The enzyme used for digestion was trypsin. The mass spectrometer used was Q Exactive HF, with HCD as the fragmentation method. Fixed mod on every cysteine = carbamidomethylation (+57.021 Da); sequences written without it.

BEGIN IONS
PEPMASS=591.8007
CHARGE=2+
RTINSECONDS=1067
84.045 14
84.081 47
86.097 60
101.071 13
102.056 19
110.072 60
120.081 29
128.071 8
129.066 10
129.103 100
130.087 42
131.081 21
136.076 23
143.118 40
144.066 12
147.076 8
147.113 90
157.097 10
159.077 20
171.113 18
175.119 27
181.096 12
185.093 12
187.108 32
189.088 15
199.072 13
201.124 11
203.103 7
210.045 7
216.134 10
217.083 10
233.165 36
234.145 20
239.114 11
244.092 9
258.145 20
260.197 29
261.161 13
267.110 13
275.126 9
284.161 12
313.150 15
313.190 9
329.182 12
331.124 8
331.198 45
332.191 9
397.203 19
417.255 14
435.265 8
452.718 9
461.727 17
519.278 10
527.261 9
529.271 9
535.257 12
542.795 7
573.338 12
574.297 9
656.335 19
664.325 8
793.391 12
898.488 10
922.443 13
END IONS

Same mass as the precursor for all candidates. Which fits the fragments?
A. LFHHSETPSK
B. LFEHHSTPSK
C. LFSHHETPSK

Choice B (LFEHHSTPSK). Match counts for b and y ions: 7 for A, 13 for B and 7 for C.

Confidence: 0.99
Fragment annotation:
- 129.103: y1-18
- 147.113: y1
- 86.097: imm. L/I
- 110.072: imm. H
- 84.081: imm. K-17
- 331.198: y3
- 130.087: y1-17
- 233.165: a2
- 120.081: imm. F
- 234.145: y2
- 656.335: y6
- 102.056: imm. E
- 397.203: y7^2
- 461.727: y8^2
- 189.088: int ST
- 84.045: imm. E-18
- 261.161: b2
- 267.110: int EH
- 922.443: y8
- 185.093: int PS
- 535.257: y9^2
- 793.391: y7
- 239.114: int EH-28
- 157.097: int PS-28
- 519.278: y5
- 216.134: y2-18
- 527.261: b4
- 275.126: int HH
- 313.190: y3-18
- 452.718: y8-18^2
- 664.325: b5